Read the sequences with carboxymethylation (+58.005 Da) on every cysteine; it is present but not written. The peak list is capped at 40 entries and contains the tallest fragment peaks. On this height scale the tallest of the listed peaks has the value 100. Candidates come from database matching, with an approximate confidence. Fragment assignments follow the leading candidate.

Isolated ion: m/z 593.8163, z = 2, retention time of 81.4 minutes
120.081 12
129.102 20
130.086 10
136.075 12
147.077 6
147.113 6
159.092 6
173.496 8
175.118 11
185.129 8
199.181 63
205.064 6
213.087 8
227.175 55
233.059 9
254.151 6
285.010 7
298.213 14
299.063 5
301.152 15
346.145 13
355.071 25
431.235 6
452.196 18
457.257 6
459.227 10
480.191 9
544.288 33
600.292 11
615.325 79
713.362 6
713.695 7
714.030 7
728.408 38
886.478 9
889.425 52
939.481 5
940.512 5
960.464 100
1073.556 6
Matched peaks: {"147.077": "y1 +Q", "301.152": "y3 +PG", "457.257": "y4 +R", "544.288": "y5 +S", "615.325": "y6 +A", "728.408": "y7 +I", "889.425": "y8 +C", "960.464": "y9 +A", "1073.556": "y10 +L", "227.175": "b2 +LL", "298.213": "b3 +A", "459.227": "b4 +C", "886.478": "b8", "199.181": "a2", "431.235": "a4", "185.129": "int(LA)", "205.064": "int(AC-CO)", "233.059": "int(AC)", "346.145": "int(LAC)"}
Candidate peptides:
1. LLACIASRPGQ 99%
Molecular formula: C50H87N15O16S
Mass error: +0.4 ppm
Bond coverage: 9 of 10
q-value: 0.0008
From protein: Small ribosomal subunit protein eS8 (RPS8, P62241)
Position in protein: 171-181
Measured neutral mass: 1185.618 Da
Cleavage: one end was not made by the enzyme
Residues whose order the peaks leave open: P9-G10

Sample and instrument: The specimen is from Homo sapiens. Sample details: material: immortalized podocytes, streptavidin pulldown; treatment: BioID bait Cdc42; genotype: wild type. The proteins were cleaved with trypsin. The peptides were measured on Orbitrap Fusion.